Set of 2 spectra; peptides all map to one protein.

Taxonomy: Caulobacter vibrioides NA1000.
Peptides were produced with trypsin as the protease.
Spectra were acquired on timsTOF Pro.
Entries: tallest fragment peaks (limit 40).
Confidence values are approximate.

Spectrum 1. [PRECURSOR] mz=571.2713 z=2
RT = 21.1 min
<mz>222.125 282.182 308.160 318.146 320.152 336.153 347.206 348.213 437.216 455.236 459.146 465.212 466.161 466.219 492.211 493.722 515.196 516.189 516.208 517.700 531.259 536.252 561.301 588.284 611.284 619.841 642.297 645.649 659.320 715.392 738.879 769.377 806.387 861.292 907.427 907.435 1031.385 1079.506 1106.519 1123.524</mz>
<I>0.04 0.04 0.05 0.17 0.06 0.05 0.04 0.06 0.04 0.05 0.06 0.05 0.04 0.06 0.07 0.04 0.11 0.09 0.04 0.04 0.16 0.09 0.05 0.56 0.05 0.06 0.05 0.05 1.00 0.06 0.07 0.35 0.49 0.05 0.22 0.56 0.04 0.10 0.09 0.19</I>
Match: SFTFAGNNQR (confidence 99%)
Marked peaks: [(308.160, "a3"), (318.146, "b3-H2O"), (336.153, "b3"), (465.212, "b4-H2O"), (531.259, "y4"), (536.252, "b5-H2O"), (588.284, "y5"), (611.284, "b6"), (642.297, "y6-NH3"), (659.320, "y6"), (806.387, "y7"), (907.435, "y8")]

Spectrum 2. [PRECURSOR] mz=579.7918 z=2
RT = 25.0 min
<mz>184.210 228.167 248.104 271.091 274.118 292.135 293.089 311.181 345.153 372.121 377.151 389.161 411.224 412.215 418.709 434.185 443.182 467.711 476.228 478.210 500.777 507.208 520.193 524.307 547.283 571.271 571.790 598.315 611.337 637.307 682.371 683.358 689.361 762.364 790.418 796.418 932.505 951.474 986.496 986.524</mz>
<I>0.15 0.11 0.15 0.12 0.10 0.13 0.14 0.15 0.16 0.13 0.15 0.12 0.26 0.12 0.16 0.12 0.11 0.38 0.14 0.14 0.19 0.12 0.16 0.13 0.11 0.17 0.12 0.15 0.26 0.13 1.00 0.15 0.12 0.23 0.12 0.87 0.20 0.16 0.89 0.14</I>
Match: ATW[+3.9949]NASLTYK (confidence 90%)
Marked peaks: [(345.153, "b3-H2O"), (411.224, "y3"), (524.307, "y4"), (571.271, "parent-NH3++"), (611.337, "y5"), (682.371, "y6"), (796.418, "y7"), (986.496, "y8")]

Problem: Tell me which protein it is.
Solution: TonB dependent receptor (CCNA_02743, A0A0H3C9W4).

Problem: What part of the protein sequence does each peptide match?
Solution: ATWNASLTYK (532-541), SFTFAGNNQR (640-649).

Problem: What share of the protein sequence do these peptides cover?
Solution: Coverage = 20/802 residues = 2%.